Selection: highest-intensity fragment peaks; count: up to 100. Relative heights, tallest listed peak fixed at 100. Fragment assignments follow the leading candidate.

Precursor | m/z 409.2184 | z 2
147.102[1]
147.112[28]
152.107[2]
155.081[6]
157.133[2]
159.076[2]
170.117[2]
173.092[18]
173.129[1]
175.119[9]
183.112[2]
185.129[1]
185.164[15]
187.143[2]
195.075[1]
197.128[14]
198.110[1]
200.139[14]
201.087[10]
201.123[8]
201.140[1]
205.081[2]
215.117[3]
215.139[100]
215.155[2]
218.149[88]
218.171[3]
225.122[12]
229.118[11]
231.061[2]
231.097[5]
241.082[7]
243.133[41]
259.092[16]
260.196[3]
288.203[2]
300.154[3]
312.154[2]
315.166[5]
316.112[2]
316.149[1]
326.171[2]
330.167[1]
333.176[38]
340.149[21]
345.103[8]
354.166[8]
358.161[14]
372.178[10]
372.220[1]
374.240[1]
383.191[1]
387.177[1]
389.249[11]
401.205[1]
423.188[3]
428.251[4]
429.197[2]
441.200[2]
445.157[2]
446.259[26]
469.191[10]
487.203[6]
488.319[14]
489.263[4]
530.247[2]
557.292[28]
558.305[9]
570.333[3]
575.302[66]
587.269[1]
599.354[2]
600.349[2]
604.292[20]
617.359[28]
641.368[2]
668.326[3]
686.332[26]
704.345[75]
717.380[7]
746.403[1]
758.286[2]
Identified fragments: [(147.11, "y1"), (200.14, "y2-H2O"), (201.12, "y2-NH3"), (215.12, "y4-NH3++"), (215.14, "a2"), (218.15, "y2"), (225.12, "b2-H2O"), (229.12, "internal-LD"), (231.10, "internal-EE-CO"), (241.08, "internal-EE-H2O"), (243.13, "b2"), (259.09, "internal-EE"), (300.15, "internal-LDA"), (315.17, "y3-H2O"), (316.15, "y3-NH3"), (333.18, "y3"), (340.15, "internal-ELD-H2O"), (354.17, "b3-H2O"), (358.16, "internal-ELD"), (372.18, "b3"), (428.25, "y4-H2O"), (429.20, "internal-ELDA"), (446.26, "y4"), (487.20, "internal-EELD"), (557.29, "y5-H2O"), (575.30, "y5"), (686.33, "y6-H2O"), (704.35, "y6")]
Top candidate: LEELDAK 99%
Modifications: none | Precursor error: -0.8 ppm | Matched intensity: 73% | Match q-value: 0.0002 | From protein: Glutamine--fructose-6-phosphate aminotransferase [isomerizing] (glmS, A0A1Z3N4T2) | Position in protein: 293-299 | Protein's organism: Bdellovibrio bacteriovorus | Observed mass: 816.422 Da | Order not shown by the fragments: none

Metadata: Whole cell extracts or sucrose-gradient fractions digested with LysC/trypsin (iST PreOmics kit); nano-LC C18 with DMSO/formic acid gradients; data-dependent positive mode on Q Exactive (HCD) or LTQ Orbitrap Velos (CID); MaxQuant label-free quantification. Sample conditions: organism: Bdellovibrio bacteriovorus; material: cells; extract: whole cell extract; method: Q Exactive, HCD, 120 min gradient. The digestion used trypsin. Fragment ions were generated by HCD.